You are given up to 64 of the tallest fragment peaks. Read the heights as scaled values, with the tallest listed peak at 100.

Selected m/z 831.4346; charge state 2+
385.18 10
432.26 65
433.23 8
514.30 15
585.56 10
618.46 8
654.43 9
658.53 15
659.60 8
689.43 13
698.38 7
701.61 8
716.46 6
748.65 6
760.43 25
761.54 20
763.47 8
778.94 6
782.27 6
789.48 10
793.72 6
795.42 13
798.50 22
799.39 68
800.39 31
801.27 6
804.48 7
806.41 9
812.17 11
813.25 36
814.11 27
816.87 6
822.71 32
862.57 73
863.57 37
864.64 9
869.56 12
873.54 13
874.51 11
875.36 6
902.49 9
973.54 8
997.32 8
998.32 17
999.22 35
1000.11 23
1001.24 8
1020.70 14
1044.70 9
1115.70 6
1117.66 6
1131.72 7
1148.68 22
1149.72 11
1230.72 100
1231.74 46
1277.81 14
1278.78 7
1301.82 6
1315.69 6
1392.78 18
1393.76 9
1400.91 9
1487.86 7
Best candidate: LRDEQFIAAADAVSR (confidence 99%)
Modifications: none | Formula: C71H116N22O24 | Calculated monoisotopic mass: 1660.8533 Da | Matched intensity: 45% | Cleavages seen: 13 of 14 | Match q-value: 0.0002 | Order not fixed by the main ion series: L1-R2
Peak labels: 1230.72 [b11], 432.26 [y4], 1231.74 [b11 13C], 822.71 [parent-H2O^2+], 760.43 [y8], 1148.68 [y11], 1392.78 [y13], 514.30 [b4], 1277.81 [y12], 1020.70 [y10], 689.43 [y7], 873.54 [y9], 1149.72 [y11 13C], 385.18 [b3], 789.48 [b6], 902.49 [b7], 1393.76 [y13 13C], 1044.70 [b9], 1400.91 [b13], 618.46 [y6], 973.54 [b8], 433.23 [y4 13C], 1131.72 [y11-NH3], 1278.78 [y12 13C], 1487.86 [b14], 1115.70 [b10], 1301.82 [b12]

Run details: Taxonomy: Chlamydomonas reinhardtii. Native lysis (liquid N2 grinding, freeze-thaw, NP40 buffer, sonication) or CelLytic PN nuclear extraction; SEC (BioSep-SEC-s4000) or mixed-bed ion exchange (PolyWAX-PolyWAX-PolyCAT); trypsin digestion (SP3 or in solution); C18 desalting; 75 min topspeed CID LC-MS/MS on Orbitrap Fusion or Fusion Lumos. Experimental condition: run type: fraction series; strain: UTEX 2337 (cell wall-less); material: whole cells; extract: nuclear extract (CelLytic PN kit); method: size exclusion fractionation (BioSep-SEC-s4000), Orbitrap Fusion; fraction: 27. Protease: trypsin. Fragment m/z values are accurate only to about 0.5.